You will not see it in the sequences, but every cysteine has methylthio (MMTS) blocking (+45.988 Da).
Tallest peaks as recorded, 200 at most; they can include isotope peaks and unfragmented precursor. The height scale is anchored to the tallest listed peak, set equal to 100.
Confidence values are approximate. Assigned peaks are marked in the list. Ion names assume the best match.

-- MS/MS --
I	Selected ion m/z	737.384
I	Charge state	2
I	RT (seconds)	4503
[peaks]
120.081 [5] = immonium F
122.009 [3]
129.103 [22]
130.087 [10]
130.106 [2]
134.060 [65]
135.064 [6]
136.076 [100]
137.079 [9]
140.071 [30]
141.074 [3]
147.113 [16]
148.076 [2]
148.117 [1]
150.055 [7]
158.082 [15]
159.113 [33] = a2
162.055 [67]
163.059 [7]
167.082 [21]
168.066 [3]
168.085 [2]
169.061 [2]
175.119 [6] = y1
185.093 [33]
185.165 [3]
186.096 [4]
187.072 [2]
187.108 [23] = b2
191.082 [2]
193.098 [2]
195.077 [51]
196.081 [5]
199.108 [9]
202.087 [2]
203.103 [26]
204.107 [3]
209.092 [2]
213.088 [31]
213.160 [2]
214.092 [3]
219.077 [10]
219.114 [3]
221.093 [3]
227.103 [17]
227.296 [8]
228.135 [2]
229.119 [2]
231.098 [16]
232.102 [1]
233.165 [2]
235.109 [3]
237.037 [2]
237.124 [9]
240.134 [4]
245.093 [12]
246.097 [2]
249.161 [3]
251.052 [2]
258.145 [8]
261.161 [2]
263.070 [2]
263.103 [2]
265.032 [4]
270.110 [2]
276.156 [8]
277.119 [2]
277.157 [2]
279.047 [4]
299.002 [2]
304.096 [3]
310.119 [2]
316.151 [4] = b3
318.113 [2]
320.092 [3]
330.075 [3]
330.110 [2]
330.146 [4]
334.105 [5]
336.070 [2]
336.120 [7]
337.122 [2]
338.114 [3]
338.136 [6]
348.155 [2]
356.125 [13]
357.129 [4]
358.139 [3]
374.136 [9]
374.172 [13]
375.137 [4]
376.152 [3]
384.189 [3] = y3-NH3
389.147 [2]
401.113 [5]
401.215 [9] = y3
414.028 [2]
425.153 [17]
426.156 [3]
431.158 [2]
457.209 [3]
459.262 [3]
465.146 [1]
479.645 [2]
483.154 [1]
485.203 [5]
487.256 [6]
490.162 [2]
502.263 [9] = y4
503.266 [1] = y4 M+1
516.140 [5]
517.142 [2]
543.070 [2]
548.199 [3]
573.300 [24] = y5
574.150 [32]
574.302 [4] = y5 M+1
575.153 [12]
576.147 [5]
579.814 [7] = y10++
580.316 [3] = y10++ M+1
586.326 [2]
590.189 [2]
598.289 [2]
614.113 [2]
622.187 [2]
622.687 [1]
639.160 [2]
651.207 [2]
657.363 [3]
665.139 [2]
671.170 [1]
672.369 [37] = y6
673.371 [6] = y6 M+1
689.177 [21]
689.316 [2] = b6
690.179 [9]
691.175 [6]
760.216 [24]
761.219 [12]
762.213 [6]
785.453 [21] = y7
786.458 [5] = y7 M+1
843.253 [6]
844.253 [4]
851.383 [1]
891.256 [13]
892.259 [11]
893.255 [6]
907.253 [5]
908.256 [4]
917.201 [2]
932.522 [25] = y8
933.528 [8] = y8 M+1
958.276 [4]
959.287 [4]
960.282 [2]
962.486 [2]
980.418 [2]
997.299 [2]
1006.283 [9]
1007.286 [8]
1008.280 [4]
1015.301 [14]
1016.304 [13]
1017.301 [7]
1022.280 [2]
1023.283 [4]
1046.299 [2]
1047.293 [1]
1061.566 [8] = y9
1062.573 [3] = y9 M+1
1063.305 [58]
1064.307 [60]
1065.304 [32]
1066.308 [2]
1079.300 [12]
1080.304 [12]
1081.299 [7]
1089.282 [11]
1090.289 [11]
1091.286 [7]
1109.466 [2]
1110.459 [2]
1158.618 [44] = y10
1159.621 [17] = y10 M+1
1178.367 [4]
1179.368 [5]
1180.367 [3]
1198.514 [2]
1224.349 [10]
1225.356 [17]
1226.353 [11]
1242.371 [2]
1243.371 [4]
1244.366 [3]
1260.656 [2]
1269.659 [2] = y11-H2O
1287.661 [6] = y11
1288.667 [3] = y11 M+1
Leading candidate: SVEPEFIVATPER
Estimated confidence: 99%
Modified residues: none
Cleavages seen: 10 of 12
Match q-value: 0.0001
Residues whose order the peaks leave open: S1-V2, P11-E12

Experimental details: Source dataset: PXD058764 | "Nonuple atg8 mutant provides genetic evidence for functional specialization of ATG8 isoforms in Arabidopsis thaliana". Sample organism: Arabidopsis thaliana. Sample conditions: strain: Col-0; material: seedlings, 7-day-old; extract: streptavidin pull-down of biotinylated proteins, on-bead trypsin digest. Proteins were subjected to digestion with trypsin. Instrument: Orbitrap Exploris 480, HCD.